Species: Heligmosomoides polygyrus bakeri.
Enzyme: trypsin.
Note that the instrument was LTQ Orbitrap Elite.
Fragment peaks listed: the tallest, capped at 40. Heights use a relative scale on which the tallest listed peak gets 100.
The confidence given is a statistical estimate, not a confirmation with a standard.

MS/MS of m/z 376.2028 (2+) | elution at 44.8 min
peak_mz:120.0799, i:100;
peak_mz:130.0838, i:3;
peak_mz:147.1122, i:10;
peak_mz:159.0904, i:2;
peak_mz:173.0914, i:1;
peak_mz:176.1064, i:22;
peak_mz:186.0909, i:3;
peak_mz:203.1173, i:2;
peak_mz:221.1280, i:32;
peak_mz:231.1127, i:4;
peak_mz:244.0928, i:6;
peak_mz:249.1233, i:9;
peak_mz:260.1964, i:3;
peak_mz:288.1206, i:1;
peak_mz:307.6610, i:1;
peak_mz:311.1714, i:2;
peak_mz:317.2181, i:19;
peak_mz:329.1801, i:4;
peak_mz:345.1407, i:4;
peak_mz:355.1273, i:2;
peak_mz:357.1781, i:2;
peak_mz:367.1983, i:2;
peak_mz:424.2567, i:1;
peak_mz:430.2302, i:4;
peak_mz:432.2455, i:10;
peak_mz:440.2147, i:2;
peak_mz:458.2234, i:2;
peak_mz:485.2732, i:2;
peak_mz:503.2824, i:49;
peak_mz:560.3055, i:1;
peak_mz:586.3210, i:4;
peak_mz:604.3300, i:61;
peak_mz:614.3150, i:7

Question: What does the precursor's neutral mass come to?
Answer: 750.391 Da [(m/z − 1.00728) × 2].

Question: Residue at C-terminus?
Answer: Residue: lysine (K).

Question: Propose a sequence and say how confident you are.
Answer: {"FTADGLK": "firm, 99%"}

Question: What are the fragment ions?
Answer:
147.1122	y1
260.1964	y2
317.2181	y3
432.2455	y4
503.2824	y5
604.3300	y6
249.1233	b2
130.0838	y1-NH3
485.2732	y5-H2O
586.3210	y6-H2O
231.1127	b2-H2O
221.1280	a2
367.1983	parent-H2O++
173.0914	internal TA
244.0928	internal ADG
288.1206	internal TAD
345.1407	internal TADG
357.1781	internal ADGL
120.0799	Imm-F